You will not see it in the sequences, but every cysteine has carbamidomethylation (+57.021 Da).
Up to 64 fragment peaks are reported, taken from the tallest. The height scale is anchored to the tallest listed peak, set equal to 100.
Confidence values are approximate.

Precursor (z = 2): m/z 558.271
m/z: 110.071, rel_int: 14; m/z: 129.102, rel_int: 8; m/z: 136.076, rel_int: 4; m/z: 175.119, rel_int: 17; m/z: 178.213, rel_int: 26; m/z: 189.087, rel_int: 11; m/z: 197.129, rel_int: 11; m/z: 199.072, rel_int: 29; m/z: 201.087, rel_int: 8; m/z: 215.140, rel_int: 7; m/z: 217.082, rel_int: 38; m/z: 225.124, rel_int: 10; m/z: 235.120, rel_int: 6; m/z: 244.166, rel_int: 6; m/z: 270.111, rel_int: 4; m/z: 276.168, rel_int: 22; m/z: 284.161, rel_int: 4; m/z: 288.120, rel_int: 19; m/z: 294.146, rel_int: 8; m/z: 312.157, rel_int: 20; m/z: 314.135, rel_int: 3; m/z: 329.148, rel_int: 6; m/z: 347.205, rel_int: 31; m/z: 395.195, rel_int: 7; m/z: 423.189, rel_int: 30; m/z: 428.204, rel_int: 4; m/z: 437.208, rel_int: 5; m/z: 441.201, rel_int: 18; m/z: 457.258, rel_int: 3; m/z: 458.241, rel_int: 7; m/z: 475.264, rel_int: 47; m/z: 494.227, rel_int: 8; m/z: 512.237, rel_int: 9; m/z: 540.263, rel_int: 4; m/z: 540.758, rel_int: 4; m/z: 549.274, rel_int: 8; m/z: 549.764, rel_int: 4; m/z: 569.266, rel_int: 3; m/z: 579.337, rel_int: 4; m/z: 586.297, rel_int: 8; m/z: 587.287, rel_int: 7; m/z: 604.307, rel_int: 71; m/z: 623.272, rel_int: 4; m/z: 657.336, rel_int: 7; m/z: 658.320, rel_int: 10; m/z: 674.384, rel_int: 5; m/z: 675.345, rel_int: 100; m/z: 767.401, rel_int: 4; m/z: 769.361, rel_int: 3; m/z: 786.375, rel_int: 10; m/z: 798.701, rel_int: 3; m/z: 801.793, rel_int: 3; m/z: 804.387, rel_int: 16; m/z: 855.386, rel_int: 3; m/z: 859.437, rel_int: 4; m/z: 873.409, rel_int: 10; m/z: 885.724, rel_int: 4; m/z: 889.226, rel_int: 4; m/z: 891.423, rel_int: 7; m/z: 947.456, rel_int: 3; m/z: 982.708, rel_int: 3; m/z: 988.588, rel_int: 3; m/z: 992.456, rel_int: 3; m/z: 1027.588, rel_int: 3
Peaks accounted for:
- y1, 175.12
- y2, 276.17
- y3, 347.21
- y4, 475.26
- y5, 604.31
- y6, 675.35
- y7, 804.39
- y8, 891.42
- b2, 225.12
- b3, 312.16
- b4, 441.20
- b5, 512.24
- y4-18, 457.26
- y4-17, 458.24
- y5-18, 586.30
- y6-18, 657.34
- y6-17, 658.32
- y7-18, 786.38
- y8-18, 873.41
- y8-18^2, 437.21
- b3-18, 294.15
- b4-18, 423.19
- b5-18, 494.23
- b6-18, 623.27
- a2, 197.13
- a3, 284.16
- prec-17^2, 549.76
- internal SE-28, 189.09
- internal SE-18, 199.07
- internal EA, 201.09
- internal SE, 217.08
- internal SEA-18, 270.11
- internal SEA, 288.12
- internal AEQ, 329.15
Best candidate: [-18.0106]-ELSEAEQATR (confidence 0.75)

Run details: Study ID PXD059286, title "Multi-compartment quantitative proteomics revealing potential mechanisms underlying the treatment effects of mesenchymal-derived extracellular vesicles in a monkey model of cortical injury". Biological source: Macaca mulatta. Proteins were subjected to digestion with trypsin. Acquisition: HCD on Orbitrap Fusion Lumos.